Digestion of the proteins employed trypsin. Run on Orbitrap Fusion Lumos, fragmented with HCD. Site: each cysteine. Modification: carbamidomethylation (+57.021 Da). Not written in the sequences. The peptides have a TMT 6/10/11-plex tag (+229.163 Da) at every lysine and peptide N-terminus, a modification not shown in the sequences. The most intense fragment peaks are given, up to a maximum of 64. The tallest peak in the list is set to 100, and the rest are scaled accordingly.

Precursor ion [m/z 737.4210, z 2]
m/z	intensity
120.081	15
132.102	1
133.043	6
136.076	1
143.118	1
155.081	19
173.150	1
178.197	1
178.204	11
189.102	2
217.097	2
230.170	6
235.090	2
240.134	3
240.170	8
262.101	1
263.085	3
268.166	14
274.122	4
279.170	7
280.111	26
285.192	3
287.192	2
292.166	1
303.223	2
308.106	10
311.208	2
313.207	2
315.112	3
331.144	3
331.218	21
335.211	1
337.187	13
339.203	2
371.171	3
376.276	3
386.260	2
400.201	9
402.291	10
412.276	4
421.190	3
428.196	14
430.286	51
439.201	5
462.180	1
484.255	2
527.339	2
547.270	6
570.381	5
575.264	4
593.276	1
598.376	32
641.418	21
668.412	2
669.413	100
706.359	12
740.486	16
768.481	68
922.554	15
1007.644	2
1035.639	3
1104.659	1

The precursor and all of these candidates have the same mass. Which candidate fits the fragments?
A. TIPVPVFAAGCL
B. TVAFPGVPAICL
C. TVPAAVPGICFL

Candidate C.

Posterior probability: 99%
Peak annotations: 120.081 immonium F | 132.102 y1 | 133.043 immonium C(cam) | 155.081 internal PG | 230.170 tag ion | 240.134 internal PAA | 268.166 internal VPA | 274.122 internal IC | 279.170 y2 | 280.111 internal CF-CO | 303.223 a1 | 308.106 internal CF | 331.144 internal GIC | 331.218 b1 | 339.203 internal VPAA | 402.291 a2 | 412.276 b2-H2O | 421.190 y3-H2O | 428.196 internal PGIC | 430.286 b2 | 439.201 y3 | 527.339 b3 | 570.381 a4 | 575.264 internal PGICF | 598.376 b4 | 641.418 a5 | 669.413 b5 | 706.359 y6 | 740.486 a6 | 768.481 b6 | 922.554 b8 | 1007.644 a9 | 1035.639 b9